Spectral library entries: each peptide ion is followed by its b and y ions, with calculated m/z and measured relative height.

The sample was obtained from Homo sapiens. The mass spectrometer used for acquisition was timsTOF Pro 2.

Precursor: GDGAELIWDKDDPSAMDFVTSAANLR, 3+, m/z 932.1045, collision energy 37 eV
(301.114, 17%) [b(4)]
(402.246, 32%) [y(3)]
(430.157, 57%) [b(5)]
(473.283, 53%) [y(4)]
(489.772, 32%) [y(9)^2]
(543.241, 34%) [b(6)]
(543.267, 11%) [b(10)^2]
(544.320, 37%) [y(5)]
(612.806, 34%) [y(11)^2]
(631.352, 56%) [y(6)]
(656.325, 3%) [b(7)]
(732.400, 100%) [y(7)]
(740.367, 48%) [y(14)^2]
(750.336, 32%) [b(14)^2]
(785.855, 40%) [b(15)^2]
(831.468, 19%) [y(8)]
(842.404, 22%) [b(8)]
(851.375, 32%) [b(16)^2]
(908.888, 34%) [b(17)^2]
(957.431, 36%) [b(9)]
(976.955, 24%) [y(18)^2]
(978.537, 37%) [y(9)]
(982.423, 70%) [b(18)^2]
(1031.957, 48%) [b(19)^2]
(1069.994, 61%) [y(19)^2]
(1082.481, 29%) [b(20)^2]
(1093.564, 36%) [y(10)]
(1125.997, 22%) [b(21)^2]
(1126.536, 18%) [y(20)^2]
(1161.515, 31%) [b(22)^2]
(1183.078, 27%) [y(21)^2]
(1197.034, 36%) [b(23)^2]
(1224.604, 23%) [y(11)]
(1310.597, 33%) [b(25)^2]
(1315.580, 17%) [b(12)]
(1499.665, 34%) [b(14)]

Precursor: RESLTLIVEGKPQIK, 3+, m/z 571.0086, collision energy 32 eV
(260.197, 15%) [y(2)]
(373.183, 8%) [b(3)]
(400.237, 27%) [y(7)^2]
(449.771, 36%) [y(8)^2]
(485.308, 59%) [y(4)]
(486.267, 20%) [b(4)]
(506.314, 17%) [y(9)^2]
(587.315, 43%) [b(5)]
(613.403, 26%) [y(5)]
(670.425, 85%) [y(6)]
(700.399, 100%) [b(6)]
(713.437, 9%) [y(13)^2]
(799.467, 28%) [y(7)]
(813.483, 20%) [b(7)]
(898.536, 15%) [y(8)]
(912.551, 20%) [b(8)]
(1011.620, 29%) [y(9)]
(1041.594, 23%) [b(9)]
(1098.615, 19%) [b(10)]
(1124.704, 20%) [y(10)]

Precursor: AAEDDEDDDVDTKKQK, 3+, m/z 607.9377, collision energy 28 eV
(316.708, 64%) [y(5)^2]
(531.361, 52%) [y(4)]
(596.296, 4%) [y(10)^2]
(632.409, 39%) [y(5)]
(660.818, 62%) [y(11)^2]
(718.331, 62%) [y(12)^2]
(775.844, 100%) [y(13)^2]
(840.366, 43%) [y(14)^2]
(846.504, 32%) [y(7)]
(875.884, 51%) [y(15)^2]
(961.531, 35%) [y(8)]
(1076.558, 26%) [y(9)]
(1191.585, 11%) [y(10)]

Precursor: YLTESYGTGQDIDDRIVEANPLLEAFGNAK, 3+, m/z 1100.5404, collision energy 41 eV
(389.214, 62%) [y(4)]
(507.245, 71%) [b(4)]
(736.362, 44%) [y(7)]
(736.891, 100%) [y(14)^2]
(972.431, 90%) [b(9)]
(1059.583, 68%) [y(10)]
(1063.997, 71%) [b(19)^2]
(1100.566, 92%) [y(20)^2]
(1193.106, 47%) [y(22)^2]

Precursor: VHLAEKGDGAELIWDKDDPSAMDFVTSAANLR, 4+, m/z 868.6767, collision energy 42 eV
(316.180, 6%) [y(6)^2]
(366.704, 23%) [y(7)^2]
(402.246, 13%) [y(3)]
(421.256, 43%) [b(4)]
(425.725, 49%) [b(8)^2]
(473.283, 67%) [y(4)]
(544.320, 32%) [y(5)]
(554.275, 43%) [b(11)^2]
(610.817, 30%) [b(12)^2]
(612.806, 28%) [y(11)^2]
(631.352, 45%) [y(6)]
(667.359, 21%) [b(13)^2]
(732.400, 44%) [y(7)]
(735.415, 11%) [b(7)]
(760.399, 25%) [b(14)^2]
(831.468, 52%) [y(8)]
(850.442, 35%) [b(8)]
(978.500, 21%) [b(10)]
(978.537, 39%) [y(9)]
(1069.994, 100%) [y(19)^2]
(1089.029, 13%) [b(20)^2]
(1093.564, 31%) [y(10)]
(1124.548, 29%) [b(21)^2]
(1126.536, 32%) [y(20)^2]
(1183.078, 19%) [y(21)^2]
(1190.068, 28%) [b(22)^2]
(1247.581, 14%) [b(23)^2]
(1247.600, 32%) [y(22)^2]
(1321.116, 27%) [b(24)^2]
(1370.650, 20%) [b(25)^2]

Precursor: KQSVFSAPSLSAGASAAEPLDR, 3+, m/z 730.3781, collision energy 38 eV
(339.184, 56%) [b(6)^2]
(602.322, 62%) [b(12)^2]
(666.351, 50%) [b(14)^2]
(700.362, 72%) [y(6)]
(721.368, 100%) [y(15)^2]
(748.399, 51%) [b(7)]
(771.400, 12%) [y(7)]
(858.432, 98%) [y(8)]
(929.469, 40%) [y(9)]
(932.484, 60%) [b(9)]
(986.490, 31%) [y(10)]
(1144.559, 13%) [y(12)]
(1344.675, 34%) [y(14)]

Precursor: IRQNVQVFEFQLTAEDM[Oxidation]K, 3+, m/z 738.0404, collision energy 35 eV
(270.192, 50%) [b(2)]
(294.148, 78%) [y(2)]
(370.214, 95%) [b(6)^2]
(409.175, 100%) [y(3)]
(419.748, 10%) [b(7)^2]
(493.283, 80%) [b(8)^2]
(512.294, 33%) [b(4)]
(538.218, 54%) [y(4)]
(557.804, 60%) [b(9)^2]
(609.255, 52%) [y(5)]
(611.362, 54%) [b(5)]
(631.338, 62%) [b(10)^2]
(695.367, 93%) [b(11)^2]
(710.303, 90%) [y(6)]
(739.421, 38%) [b(6)]
(751.909, 36%) [b(12)^2]
(802.433, 72%) [b(13)^2]
(823.387, 85%) [y(7)]
(838.489, 57%) [b(7)]
(951.445, 100%) [y(8)]
(985.558, 43%) [b(8)]
(1098.514, 25%) [y(9)]
(1114.600, 33%) [b(9)]
(1227.556, 15%) [y(10)]
(1261.669, 22%) [b(10)]
(1389.727, 39%) [b(11)]

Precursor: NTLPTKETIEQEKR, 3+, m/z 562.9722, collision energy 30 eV
(216.098, 11%) [b(2)]
(303.214, 6%) [y(2)]
(329.182, 16%) [b(3)]
(432.257, 8%) [y(3)]
(560.315, 14%) [y(4)]
(564.301, 2%) [b(10)^2]
(580.817, 26%) [y(9)^2]
(631.341, 16%) [y(10)^2]
(679.867, 100%) [y(11)^2]
(689.358, 15%) [y(5)]
(736.409, 65%) [y(12)^2]
(784.420, 6%) [b(7)]
(786.933, 11%) [y(13)^2]
(802.442, 15%) [y(6)]
(885.468, 12%) [b(8)]
(903.489, 17%) [y(7)]
(998.552, 3%) [b(9)]
(1032.532, 14%) [y(8)]
(1160.627, 11%) [y(9)]
(1261.675, 8%) [y(10)]
(1358.727, 6%) [y(11)]

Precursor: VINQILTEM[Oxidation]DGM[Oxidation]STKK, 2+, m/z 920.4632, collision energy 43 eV
(568.345, 71%) [b(5)]
(667.344, 69%) [y(6)]
(782.371, 100%) [y(7)]
(1058.449, 46%) [y(9)]
(1159.497, 47%) [y(10)]

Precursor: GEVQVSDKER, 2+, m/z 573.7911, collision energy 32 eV
(414.198, 36%) [b(4)]
(432.257, 51%) [y(3)]
(513.267, 50%) [b(5)]
(547.283, 46%) [y(4)]
(634.315, 100%) [y(5)]
(715.326, 58%) [b(7)]
(733.384, 60%) [y(6)]
(861.442, 48%) [y(7)]
(960.511, 43%) [y(8)]
(972.463, 22%) [b(9)]